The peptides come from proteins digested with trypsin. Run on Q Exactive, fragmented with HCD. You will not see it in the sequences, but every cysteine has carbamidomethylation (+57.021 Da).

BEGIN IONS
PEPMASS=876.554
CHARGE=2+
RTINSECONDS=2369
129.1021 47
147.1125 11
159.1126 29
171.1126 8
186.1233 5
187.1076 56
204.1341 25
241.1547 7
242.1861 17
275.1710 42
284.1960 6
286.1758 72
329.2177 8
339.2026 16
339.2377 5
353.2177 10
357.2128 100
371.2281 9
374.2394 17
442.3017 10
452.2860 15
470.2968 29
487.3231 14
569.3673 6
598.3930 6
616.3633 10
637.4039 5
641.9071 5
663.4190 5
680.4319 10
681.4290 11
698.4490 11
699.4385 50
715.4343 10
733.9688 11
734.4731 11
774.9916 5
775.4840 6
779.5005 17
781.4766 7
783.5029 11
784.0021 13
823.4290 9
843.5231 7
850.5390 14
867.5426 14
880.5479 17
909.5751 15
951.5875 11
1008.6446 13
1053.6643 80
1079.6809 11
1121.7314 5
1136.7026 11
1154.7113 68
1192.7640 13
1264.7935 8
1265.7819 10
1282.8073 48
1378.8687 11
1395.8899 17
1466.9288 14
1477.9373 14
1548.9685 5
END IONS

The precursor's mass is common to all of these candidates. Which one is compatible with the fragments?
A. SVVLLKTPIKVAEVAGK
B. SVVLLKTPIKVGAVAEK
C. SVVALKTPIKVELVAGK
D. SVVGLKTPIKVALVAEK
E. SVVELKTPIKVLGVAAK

C - SVVALKTPIKVELVAGK.

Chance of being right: 99%
Peak identities: [(129.1021, "y1-H2O"), (147.1125, "y1"), (159.1126, "a2"), (171.1126, "internal VA"), (186.1233, "y2-H2O"), (187.1076, "b2"), (204.1341, "y2"), (242.1861, "internal LK"), (275.1710, "y3"), (284.1960, "internal VAL"), (286.1758, "b3"), (329.2177, "a4"), (339.2026, "b4-H2O"), (339.2377, "internal PIK"), (357.2128, "b4"), (374.2394, "y4"), (442.3017, "a5"), (452.2860, "b5-H2O"), (470.2968, "b5"), (487.3231, "y5"), (598.3930, "b6"), (616.3633, "y6"), (641.9071, "y12++"), (680.4319, "internal PIKVEL"), (681.4290, "b7-H2O"), (698.4490, "y13++"), (699.4385, "b7"), (715.4343, "y7"), (733.9688, "y14++"), (734.4731, "y14++ isotope"), (774.9916, "b15++"), (783.5029, "y15++"), (784.0021, "y15++ isotope"), (843.5231, "y8"), (867.5426, "p-H2O++"), (909.5751, "b9"), (1053.6643, "y10"), (1136.7026, "y11-H2O"), (1154.7113, "y11"), (1264.7935, "y12-H2O"), (1265.7819, "b12"), (1282.8073, "y12"), (1378.8687, "b13"), (1395.8899, "y13"), (1466.9288, "y14"), (1477.9373, "b14"), (1548.9685, "b15")]